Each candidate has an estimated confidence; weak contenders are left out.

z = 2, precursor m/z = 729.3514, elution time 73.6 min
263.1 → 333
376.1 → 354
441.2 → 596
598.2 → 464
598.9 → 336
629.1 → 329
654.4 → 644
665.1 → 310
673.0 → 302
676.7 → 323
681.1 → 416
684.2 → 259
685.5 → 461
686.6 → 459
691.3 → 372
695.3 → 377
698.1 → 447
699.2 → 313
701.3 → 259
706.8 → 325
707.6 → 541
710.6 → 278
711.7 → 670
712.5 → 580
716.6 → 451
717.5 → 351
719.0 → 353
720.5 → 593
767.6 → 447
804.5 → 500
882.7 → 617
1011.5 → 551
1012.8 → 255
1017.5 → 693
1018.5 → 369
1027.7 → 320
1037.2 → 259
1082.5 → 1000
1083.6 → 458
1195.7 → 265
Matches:
1. DFIAEDINVFM[Oxidation]K (confident)
Mods: oxidation on M11 | Formula: C66H100N14O21S | Precursor mass error: -1.8 ppm | Matched intensity: 42% | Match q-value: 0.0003 | Observed mass: 1456.688 Da | Residues whose order the peaks leave open: D1-F2, E5-D6, N8-V9, F10-K12
Labelled peaks:
263.1 → 333 b2
376.1 → 354 b3
441.2 → 596 y3
598.2 → 464 y10^2+
598.9 → 336 ?
629.1 → 329 ?
654.4 → 644 y5
665.1 → 310 ?
673.0 → 302 ?
676.7 → 323 ?
681.1 → 416 ?
684.2 → 259 ?
685.5 → 461 ?
686.6 → 459 ?
691.3 → 372 b6
695.3 → 377 ?
698.1 → 447 ?
699.2 → 313 ?
701.3 → 259 ?
706.8 → 325 ?
707.6 → 541 ?
710.6 → 278 ?
711.7 → 670 ?
712.5 → 580 ?
716.6 → 451 ?
717.5 → 351 ?
719.0 → 353 ?
720.5 → 593 precursor-H2O^2+
767.6 → 447 ?
804.5 → 500 b7
882.7 → 617 ?
1011.5 → 551 y8
1012.8 → 255 ?
1017.5 → 693 b9
1018.5 → 369 b9 13C
1027.7 → 320 ?
1037.2 → 259 ?
1082.5 → 1000 y9
1083.6 → 458 y9 13C
1195.7 → 265 y10

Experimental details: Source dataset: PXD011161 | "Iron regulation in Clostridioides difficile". Taxon: Clostridioides difficile 050-P50-2011. Sample conditions: material: cells (cytoplasmic proteome); genotype: wild type; treatment: high iron; dose: 15 µM iron; time: exponential growth phase; medium: Clostridium difficile minimal medium (CDMM). Cleaved with trypsin. The peptide ions were fragmented by CID; the mass spectrometer was LTQ Orbitrap Elite. Fragment tolerance: 0.5 m/z.